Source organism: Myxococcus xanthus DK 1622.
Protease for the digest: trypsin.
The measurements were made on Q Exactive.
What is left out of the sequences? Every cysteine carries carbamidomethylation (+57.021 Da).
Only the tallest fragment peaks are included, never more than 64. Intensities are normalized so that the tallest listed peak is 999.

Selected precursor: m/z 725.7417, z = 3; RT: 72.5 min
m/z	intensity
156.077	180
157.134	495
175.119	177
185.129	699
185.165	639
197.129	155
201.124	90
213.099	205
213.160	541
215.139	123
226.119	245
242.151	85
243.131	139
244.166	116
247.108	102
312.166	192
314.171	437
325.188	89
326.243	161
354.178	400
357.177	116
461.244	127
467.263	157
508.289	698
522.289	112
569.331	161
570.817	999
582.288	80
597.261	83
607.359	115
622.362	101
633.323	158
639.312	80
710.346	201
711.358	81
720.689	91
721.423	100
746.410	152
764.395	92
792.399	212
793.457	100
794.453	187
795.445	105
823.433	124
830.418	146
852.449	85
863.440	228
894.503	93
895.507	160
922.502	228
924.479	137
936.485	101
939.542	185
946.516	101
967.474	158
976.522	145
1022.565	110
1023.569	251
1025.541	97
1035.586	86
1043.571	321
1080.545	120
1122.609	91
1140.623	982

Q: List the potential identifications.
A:
  VILAGDPQQLPPTVLSQEAAK 99%

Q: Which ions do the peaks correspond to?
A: 185.165 = a2; 201.124 = y2-17; 213.160 = b2; 242.151 = internal LAG; 326.243 = b3; 354.178 = internal PQQ; 357.177 = internal LAGD; 467.263 = internal PQQL; 522.289 = y10^2+; 569.331 = b6; 570.817 = y11^2+; 633.323 = y6; 746.410 = y7; 794.453 = b8; 795.445 = y15-17^2+; 852.449 = y16-18^2+; 894.503 = a9; 922.502 = b9; 946.516 = y9; 1035.586 = b10; 1043.571 = y10; 1122.609 = y11-18; 1140.623 = y11